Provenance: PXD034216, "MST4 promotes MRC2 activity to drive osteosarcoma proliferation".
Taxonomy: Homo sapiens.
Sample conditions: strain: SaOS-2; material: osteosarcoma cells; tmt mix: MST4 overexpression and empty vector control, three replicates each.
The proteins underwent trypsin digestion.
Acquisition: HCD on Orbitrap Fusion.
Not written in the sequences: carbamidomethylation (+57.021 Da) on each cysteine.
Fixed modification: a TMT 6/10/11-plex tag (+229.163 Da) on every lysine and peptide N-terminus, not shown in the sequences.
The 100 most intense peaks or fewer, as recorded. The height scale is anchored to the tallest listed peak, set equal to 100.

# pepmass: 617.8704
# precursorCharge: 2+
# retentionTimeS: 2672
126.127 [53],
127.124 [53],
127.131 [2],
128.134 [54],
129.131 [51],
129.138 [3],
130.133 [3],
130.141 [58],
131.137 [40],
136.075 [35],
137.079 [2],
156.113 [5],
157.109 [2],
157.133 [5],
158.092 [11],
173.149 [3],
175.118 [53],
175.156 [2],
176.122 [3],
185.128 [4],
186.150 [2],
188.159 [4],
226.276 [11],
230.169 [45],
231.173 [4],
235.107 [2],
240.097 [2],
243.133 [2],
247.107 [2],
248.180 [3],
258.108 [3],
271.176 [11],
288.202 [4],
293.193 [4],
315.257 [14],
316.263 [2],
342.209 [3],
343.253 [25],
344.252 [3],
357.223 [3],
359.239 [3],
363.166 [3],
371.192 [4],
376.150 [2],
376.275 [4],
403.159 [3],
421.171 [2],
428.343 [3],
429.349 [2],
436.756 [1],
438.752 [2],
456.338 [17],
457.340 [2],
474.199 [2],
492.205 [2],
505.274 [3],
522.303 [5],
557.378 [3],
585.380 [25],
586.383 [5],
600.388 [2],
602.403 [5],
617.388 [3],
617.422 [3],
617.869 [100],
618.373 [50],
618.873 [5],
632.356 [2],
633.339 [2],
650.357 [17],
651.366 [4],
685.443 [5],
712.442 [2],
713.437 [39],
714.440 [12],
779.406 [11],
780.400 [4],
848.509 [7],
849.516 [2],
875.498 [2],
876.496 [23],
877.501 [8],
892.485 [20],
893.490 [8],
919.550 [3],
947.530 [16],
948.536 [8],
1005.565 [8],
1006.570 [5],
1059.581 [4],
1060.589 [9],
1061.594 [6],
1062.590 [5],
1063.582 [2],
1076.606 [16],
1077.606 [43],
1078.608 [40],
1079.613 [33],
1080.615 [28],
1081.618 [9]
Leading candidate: LIEQYALR
Estimated confidence: near certain, 99%
PTMs: only the fixed ones | Molecular formula: C54[13C]4H96N13[15N]O15 | Calculated mass: 1233.7284 Da | Error: -1.8 ppm | Backbone bonds with an ion: 7 of 7 | Source protein: Gamma-taxilin (TXLNG, Q9NUQ3) | Order not fixed by the main ion series: none
Interpreted peaks: 126.13 = reporter; 127.12 = reporter; 127.13 = reporter; 128.13 = reporter; 129.13 = reporter; 129.14 = reporter; 130.13 = reporter; 130.14 = reporter; 131.14 = reporter; 136.08 = Y immonium; 137.08 = Y immonium 13C; 157.11 = y1-H2O; 157.13 = internal-AL-CO; 158.09 = y1-NH3; 175.12 = y1; 176.12 = y1 13C; 185.13 = internal-AL; 230.17 = intact tag; 231.17 = intact tag 13C; 235.11 = internal-YA; 240.10 = internal-EQ-H2O; 243.13 = internal-IE; 258.11 = internal-EQ; 271.18 = y2-NH3; 288.20 = y2; 315.26 = a1; 316.26 = a1 13C; 342.21 = y3-NH3; 343.25 = b1; 359.24 = y3; 363.17 = internal-QYA; 371.19 = internal-IEQ; 403.16 = internal-EQY-H2O; 421.17 = internal-EQY; 428.34 = a2; 429.35 = a2 13C; 456.34 = b2; 457.34 = b2 13C; 492.21 = internal-EQYA; 505.27 = y4-NH3; 522.30 = y4; 557.38 = a3; 585.38 = b3; 586.38 = b3 13C; 617.87 = p++; 618.37 = p++ 13C; 618.87 = p++ 13C2; 633.34 = y5-NH3; 650.36 = y5; 651.37 = y5 13C; 685.44 = a4; 713.44 = b4; 714.44 = b4 13C; 779.41 = y6; 848.51 = a5; 849.52 = a5 13C; 876.50 = b5; 877.50 = b5 13C; 892.49 = y7; 893.49 = y7 13C; 947.53 = b6; 948.54 = b6 13C